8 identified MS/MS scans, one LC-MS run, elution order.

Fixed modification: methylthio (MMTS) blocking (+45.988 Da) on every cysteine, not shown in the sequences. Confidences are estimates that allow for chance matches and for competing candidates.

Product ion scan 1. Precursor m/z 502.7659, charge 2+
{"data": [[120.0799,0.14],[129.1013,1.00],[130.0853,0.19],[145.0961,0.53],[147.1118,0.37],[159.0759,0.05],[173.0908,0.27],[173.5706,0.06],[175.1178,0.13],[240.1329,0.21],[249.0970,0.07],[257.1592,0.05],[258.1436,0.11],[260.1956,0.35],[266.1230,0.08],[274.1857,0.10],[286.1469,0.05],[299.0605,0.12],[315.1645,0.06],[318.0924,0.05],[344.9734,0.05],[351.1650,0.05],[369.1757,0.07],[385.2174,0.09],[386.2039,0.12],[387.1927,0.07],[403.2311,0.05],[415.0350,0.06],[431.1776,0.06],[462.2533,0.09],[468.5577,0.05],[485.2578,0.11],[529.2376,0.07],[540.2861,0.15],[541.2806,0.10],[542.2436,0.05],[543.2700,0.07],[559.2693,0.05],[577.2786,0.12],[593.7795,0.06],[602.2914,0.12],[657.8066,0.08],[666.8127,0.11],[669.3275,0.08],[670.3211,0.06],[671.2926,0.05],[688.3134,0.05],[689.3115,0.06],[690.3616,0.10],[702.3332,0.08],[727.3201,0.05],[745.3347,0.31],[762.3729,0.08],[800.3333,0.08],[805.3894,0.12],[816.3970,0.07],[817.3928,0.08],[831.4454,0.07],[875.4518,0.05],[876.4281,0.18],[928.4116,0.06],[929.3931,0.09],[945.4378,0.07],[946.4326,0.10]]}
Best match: KEGLDMRR - fairly confident
Mass error: -6.0 ppm | Matched intensity: 15% | From protein: Neuronal tyrosine-phosphorylated phosphoinositide-3-kinase adapter 1 (Nyap1, Q3URQ9) | Observed mass: 1003.517 Da | Order not shown by the fragments: M6-R7
Fragment assignments: {"240.1329": "b2-H2O", "876.4281": "y7", "175.1178": "y1", "577.2786": "y4", "258.1436": "b2", "690.3616": "y5", "462.2533": "y3", "543.2700": "b5", "315.1645": "b3", "559.2693": "y4-H2O"}

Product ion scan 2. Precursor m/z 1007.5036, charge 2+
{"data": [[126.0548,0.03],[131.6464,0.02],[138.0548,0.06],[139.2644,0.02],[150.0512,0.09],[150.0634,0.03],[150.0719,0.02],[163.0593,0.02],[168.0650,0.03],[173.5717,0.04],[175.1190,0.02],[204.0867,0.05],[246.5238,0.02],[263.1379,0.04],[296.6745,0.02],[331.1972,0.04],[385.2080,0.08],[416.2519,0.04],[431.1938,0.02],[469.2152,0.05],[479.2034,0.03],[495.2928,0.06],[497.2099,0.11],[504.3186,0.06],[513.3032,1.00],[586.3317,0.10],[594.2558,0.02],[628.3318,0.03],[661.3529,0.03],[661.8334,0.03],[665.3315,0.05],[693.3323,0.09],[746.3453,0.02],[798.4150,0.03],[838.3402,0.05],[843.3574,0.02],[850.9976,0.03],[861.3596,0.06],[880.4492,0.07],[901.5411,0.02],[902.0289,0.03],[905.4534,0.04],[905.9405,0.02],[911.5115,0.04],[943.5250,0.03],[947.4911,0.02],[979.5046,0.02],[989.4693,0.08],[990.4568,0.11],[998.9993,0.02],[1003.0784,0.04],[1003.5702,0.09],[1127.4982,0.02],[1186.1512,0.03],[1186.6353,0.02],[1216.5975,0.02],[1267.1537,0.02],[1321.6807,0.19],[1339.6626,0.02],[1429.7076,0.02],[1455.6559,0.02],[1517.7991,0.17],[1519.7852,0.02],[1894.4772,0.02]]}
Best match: GSGTGHPVPGVAQAPDSPAGVR - fairly confident
Mass error: -5.0 ppm | Matched intensity: 25% | From protein: Beta-1-syntrophin (Sntb1, Q99L88) | Observed mass: 2012.993 Da | Order not shown by the fragments: G1-H6, P9-A14, P15-D16, S17-V21
Fragment assignments: {"1321.6807": "y14", "1517.7991": "y16", "497.2099": "b6", "586.3317": "y6", "693.3323": "b8", "469.2152": "a6", "665.3315": "a8", "661.3529": "y14++", "798.4150": "y8", "479.2034": "b6-H2O", "1216.5975": "b14", "998.9993": "parent-NH3++", "979.5046": "y10-H2O", "594.2558": "b7", "175.1190": "y1"}

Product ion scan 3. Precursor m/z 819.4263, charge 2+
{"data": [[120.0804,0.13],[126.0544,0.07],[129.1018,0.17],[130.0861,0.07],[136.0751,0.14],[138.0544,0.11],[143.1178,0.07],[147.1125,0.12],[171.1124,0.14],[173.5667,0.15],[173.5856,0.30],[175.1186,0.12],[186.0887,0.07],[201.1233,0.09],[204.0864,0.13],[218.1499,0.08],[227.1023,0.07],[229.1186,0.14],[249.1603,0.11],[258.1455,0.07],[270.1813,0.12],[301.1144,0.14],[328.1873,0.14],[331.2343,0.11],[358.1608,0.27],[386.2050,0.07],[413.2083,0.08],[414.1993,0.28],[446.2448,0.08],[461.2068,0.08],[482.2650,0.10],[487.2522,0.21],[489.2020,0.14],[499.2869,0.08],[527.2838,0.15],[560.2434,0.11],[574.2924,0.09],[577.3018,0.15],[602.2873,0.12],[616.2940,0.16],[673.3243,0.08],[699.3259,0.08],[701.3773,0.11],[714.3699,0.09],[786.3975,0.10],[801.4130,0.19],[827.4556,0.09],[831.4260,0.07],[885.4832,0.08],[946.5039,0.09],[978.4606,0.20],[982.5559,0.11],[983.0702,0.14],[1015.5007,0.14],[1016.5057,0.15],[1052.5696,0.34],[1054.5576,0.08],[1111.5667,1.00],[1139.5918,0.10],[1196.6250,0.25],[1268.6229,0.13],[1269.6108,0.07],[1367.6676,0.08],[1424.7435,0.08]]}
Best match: LDANIPEVAVEGPEGK - fairly confident
Mass error: +4.4 ppm | Matched intensity: 34% | From protein: AHNAK nucleoprotein (Ahnak, E9Q616) | Observed mass: 1636.838 Da | Order not shown by the fragments: L1-D2, A3-N4, P6-V8, A9-V10, G12-G15
Fragment assignments: {"1111.5667": "y11", "414.1993": "b4", "487.2522": "y5", "129.1018": "y1-H2O", "616.2940": "y6", "527.2838": "b5", "301.1144": "internal DAN", "229.1186": "b2", "270.1813": "internal VAV", "147.1125": "y1", "786.3975": "y8", "201.1233": "a2", "499.2869": "a5", "413.2083": "y4-NH3", "386.2050": "a4", "130.0861": "y1-NH3"}

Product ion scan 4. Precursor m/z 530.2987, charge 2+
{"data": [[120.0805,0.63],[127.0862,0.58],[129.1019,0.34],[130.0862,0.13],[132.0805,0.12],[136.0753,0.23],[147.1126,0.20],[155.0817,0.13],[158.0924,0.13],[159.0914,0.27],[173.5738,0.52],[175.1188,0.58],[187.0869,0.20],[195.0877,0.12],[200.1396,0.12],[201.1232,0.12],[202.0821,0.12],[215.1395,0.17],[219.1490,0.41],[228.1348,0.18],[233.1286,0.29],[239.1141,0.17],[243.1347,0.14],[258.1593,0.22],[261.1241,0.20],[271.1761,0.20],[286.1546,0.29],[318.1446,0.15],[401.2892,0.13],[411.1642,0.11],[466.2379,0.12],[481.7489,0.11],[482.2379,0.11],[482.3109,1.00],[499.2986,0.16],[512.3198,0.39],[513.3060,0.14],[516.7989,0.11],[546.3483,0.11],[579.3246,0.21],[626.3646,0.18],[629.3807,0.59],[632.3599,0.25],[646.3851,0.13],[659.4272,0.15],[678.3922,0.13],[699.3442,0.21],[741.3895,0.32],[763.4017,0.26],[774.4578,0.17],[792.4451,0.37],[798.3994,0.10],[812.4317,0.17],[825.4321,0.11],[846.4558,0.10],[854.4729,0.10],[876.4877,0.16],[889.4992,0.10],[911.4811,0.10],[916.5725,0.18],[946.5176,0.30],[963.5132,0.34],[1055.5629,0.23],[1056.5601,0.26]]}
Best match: IGPYFPPLR - fairly confident
Mass error: -8.0 ppm | Matched intensity: 29% | From protein: Lipase maturation factor 1 (Lmf1, Q3U3R4) | Observed mass: 1058.583 Da | Order not shown by the fragments: P6-L8
Fragment assignments: {"482.3109": "y4", "120.0805": "imm(F)", "629.3807": "y5", "175.1188": "y1", "792.4451": "y6", "946.5176": "y8", "136.0753": "imm(Y)", "271.1761": "y2-NH3", "318.1446": "internal GPY", "158.0924": "y1-NH3", "889.4992": "y7"}
Probable co-eluting peptide: VWFVSNIDGTHIAK/3 at m/z 529.62, with y1 147.1126, b2 286.1546, y6 626.3646, y7 741.3895, b7 846.4558, y8 854.4729

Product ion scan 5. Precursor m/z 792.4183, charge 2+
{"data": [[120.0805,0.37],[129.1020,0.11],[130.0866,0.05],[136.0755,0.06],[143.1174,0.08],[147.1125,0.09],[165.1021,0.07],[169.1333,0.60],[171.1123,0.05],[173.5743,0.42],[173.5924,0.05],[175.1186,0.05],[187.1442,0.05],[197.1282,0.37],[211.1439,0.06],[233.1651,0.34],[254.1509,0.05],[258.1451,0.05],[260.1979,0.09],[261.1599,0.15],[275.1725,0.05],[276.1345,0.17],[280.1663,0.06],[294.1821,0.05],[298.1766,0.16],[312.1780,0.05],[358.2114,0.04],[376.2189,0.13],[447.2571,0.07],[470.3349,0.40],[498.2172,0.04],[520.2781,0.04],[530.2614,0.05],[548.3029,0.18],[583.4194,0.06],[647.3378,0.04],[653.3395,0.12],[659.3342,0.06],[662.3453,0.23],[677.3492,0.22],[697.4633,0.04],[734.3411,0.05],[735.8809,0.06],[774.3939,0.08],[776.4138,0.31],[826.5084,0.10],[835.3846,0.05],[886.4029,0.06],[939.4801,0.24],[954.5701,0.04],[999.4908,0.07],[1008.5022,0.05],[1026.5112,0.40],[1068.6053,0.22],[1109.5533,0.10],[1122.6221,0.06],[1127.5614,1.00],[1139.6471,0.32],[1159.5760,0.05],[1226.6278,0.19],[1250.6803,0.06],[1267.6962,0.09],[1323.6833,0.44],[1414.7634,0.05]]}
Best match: IFPVTSYVETATQK - confident
Mass error: -1.4 ppm | Matched intensity: 66% | From protein: Prolactin-induced protein (Sval2, Q99N75) | Observed mass: 1582.822 Da | Order not shown by the fragments: none
Fragment assignments: {"1127.5614": "y10", "169.1333": "internal PV-CO", "1323.6833": "y12", "1026.5112": "y9", "120.0805": "imm(F)", "197.1282": "internal PV", "233.1651": "a2", "776.4138": "y7", "939.4801": "y8", "662.3453": "y12++", "677.3492": "y6", "1226.6278": "y11", "548.3029": "y5", "298.1766": "internal PVT", "261.1599": "b2", "376.2189": "y3", "653.3395": "y12-H2O++", "129.1020": "y1-H2O", "1109.5533": "y10-H2O", "147.1125": "y1", "447.2571": "y4", "136.0755": "imm(Y)", "735.8809": "y13++", "659.3342": "y6-H2O", "280.1663": "internal PVT-H2O", "1008.5022": "y9-H2O", "275.1725": "y2", "130.0866": "y1-NH3", "258.1451": "y2-NH3", "358.2114": "b3", "647.3378": "internal PVTSYV"}

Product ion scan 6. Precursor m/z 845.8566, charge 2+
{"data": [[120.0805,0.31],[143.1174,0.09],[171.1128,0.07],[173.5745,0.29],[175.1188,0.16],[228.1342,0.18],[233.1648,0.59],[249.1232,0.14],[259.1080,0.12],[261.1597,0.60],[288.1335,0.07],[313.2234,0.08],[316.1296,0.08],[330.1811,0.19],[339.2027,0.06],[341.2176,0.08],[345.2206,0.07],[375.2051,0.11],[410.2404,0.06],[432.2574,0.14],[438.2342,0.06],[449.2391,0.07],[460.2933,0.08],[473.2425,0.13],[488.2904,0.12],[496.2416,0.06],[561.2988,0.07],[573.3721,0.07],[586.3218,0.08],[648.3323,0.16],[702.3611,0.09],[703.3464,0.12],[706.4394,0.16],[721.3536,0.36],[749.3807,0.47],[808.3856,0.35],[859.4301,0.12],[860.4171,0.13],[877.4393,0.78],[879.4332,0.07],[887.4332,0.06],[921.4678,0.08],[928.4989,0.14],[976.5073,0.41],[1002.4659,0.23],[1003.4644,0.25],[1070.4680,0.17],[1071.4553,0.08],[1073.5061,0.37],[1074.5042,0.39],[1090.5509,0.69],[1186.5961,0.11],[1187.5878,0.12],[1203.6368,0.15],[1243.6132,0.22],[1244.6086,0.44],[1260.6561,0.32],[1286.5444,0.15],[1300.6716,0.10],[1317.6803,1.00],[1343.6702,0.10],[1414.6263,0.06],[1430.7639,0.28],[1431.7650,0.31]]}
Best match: EFGASECISPQDFSK - fairly confident
Mass error: -1.7 ppm | Matched intensity: 15% | From protein: Alcohol dehydrogenase class-3 (Adh5, P28474) | Observed mass: 1689.699 Da | Order not shown by the fragments: E1-A4, S5-E6, P10-Q11, D12-K15
Fragment assignments: {"721.3536": "y6", "808.3856": "y7", "120.0805": "imm(F)", "1070.4680": "y9", "1286.5444": "y11", "249.1232": "a2", "703.3464": "y6-H2O", "259.1080": "b2-H2O", "921.4678": "y8", "316.1296": "b3-H2O", "496.2416": "y4"}
Probable co-eluting peptide: LFIGGLNVQTSESGLR/2 at m/z 845.96, with y1 175.1188, b2 261.1597, y4 432.2574, b5 488.2904, y5 561.2988, y6 648.3323, y7 749.3807, y8 877.4393, y9 976.5073, y10 1090.5509, y11 1203.6368, y12 1260.6561, y13 1317.6803, y14 1430.7639

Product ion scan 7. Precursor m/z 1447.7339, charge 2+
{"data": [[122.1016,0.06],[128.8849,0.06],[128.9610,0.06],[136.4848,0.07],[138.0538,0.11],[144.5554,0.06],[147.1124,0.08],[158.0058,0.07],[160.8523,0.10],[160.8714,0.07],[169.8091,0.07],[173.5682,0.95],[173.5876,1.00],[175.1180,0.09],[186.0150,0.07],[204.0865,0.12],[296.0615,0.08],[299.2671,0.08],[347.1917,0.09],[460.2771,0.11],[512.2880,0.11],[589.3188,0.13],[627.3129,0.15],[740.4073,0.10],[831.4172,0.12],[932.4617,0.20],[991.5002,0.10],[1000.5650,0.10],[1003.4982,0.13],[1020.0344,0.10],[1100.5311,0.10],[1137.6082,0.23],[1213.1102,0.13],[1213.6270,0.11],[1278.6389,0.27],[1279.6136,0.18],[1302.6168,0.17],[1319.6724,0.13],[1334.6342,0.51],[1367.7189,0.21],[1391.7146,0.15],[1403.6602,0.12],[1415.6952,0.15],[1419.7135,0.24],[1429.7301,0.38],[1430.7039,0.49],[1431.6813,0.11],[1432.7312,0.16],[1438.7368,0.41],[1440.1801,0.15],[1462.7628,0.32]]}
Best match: QIYYAGHSQGTLIALGAFATNQELAEK - fairly confident
Mass error: -2.7 ppm | Matched intensity: 27% | From protein: Lipase (Lipo1, F6WYC8) | Observed mass: 2893.453 Da | Order not shown by the fragments: Q1-I13, G16-F18, N21-Q22, A25-E26
Fragment assignments: {"1438.7368": "parent-H2O++", "1462.7628": "y14", "1278.6389": "y12", "932.4617": "y8", "1302.6168": "b12-NH3", "1432.7312": "b13", "1391.7146": "y13", "1415.6952": "b13-NH3", "1003.4982": "y9", "589.3188": "y5", "831.4172": "y7", "460.2771": "y4", "347.1917": "y3", "147.1124": "y1"}

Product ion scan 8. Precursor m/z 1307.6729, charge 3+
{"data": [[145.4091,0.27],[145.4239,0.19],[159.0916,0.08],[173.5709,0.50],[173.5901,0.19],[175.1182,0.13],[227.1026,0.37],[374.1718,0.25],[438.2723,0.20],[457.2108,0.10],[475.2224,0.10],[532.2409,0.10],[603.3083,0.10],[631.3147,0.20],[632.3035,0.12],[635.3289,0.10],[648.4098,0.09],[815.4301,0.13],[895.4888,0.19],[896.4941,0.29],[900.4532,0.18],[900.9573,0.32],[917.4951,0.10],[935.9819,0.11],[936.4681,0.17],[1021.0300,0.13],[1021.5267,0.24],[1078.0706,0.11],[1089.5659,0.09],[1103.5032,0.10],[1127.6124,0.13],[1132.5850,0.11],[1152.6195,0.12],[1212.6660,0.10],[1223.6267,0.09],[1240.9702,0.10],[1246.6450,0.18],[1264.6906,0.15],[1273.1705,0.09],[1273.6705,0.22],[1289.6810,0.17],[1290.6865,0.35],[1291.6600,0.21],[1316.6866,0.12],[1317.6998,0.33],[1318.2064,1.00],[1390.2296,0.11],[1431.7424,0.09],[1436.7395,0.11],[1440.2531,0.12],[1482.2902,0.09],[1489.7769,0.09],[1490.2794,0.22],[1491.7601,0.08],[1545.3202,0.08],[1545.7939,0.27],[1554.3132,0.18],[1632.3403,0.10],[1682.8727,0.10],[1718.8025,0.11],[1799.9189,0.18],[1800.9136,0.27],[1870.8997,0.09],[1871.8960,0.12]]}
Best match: ALPEFTGVQTQDPNAVVIGLAPEHFHYQLLNQAFR - fairly confident
Mass error: -1.0 ppm | Matched intensity: 37% | From protein: Haloacid dehalogenase-like hydrolase domain-containing protein 2 (Hdhd2, Q3UGR5) | Observed mass: 3919.997 Da | Order not shown by the fragments: A1-V8, T10-D12, P13-I18, G19-L20, P22-H24, Y27-L30, N31-F34
Fragment assignments: {"1318.2064": "y23++ isotope", "1317.6998": "y23++", "900.9573": "y14++ isotope", "1800.9136": "y14 isotope", "1021.5267": "y17++ isotope", "1490.2794": "y26++ isotope", "1799.9189": "y14", "900.4532": "y14++", "1289.6810": "y10", "175.1182": "y1", "815.4301": "b8", "1021.0300": "y17++", "1152.6195": "y9", "1871.8960": "y15 isotope", "1316.6866": "b25++", "935.9819": "y15++", "1436.7395": "y11", "635.3289": "y5", "1489.7769": "y26++", "1870.8997": "y15"}

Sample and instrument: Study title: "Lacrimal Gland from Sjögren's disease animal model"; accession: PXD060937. Source species: Mus musculus. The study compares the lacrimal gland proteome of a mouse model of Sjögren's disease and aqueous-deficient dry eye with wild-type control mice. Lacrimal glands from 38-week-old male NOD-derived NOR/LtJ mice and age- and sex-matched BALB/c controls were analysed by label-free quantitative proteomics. Sample conditions: material: lacrimal gland; strain: NOR/LtJ (NOD-derived); health: Sjögren's disease model (dry eye); time: 38 weeks of age; extract: urea lysate, S-Trap tryptic digest. For digestion, trypsin was used. The mass spectrometer used was Orbitrap Fusion ETD, with HCD as the fragmentation method.